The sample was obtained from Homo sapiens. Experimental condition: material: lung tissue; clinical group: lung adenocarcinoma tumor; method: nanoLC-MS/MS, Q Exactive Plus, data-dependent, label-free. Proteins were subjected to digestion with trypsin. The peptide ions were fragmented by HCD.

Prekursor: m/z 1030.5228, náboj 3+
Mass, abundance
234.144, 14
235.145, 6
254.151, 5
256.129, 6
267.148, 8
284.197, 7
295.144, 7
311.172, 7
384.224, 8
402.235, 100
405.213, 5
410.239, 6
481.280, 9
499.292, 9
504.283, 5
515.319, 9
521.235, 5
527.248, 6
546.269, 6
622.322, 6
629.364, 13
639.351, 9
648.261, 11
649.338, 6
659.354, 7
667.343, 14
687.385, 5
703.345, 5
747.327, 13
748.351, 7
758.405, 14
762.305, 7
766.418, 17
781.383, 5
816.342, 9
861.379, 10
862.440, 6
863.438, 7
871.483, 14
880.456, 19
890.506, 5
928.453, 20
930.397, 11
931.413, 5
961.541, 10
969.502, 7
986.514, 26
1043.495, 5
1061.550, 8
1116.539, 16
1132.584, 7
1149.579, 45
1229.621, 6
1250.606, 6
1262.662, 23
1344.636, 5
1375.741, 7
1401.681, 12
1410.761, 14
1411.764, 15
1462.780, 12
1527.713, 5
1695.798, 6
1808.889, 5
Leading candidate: VYGSFLVNPESGYNVSLLYDLENLPASK at M+1
Match confidence: 90%
Modifications: none
Elemental formula: C142H214N32O45
Species: Homo sapiens
Order not fixed by the main ion series: V1-L6, P9-G12, Y13-N14, P25-A26, S27-K28
Assignments:
y2: 234.14
a2: 235.15
int(PAS): 256.13
int(VNP): 311.17
y4-18: 384.22
y4: 402.24
int(GSFL): 405.21
y5: 515.32
y6: 629.36
a6: 639.35
int(PESGYN): 648.26
b6-18: 649.34
b6: 667.34
y7: 758.41
b7: 766.42
b8-18: 862.44
b8-18 M+1: 863.44
y8: 871.48
b8: 880.46
y9: 986.51
y10: 1149.58
b12: 1250.61
y11: 1262.66
y12: 1375.74
y13: 1462.78
b14: 1527.71
b16-18: 1695.80
b17-18: 1808.89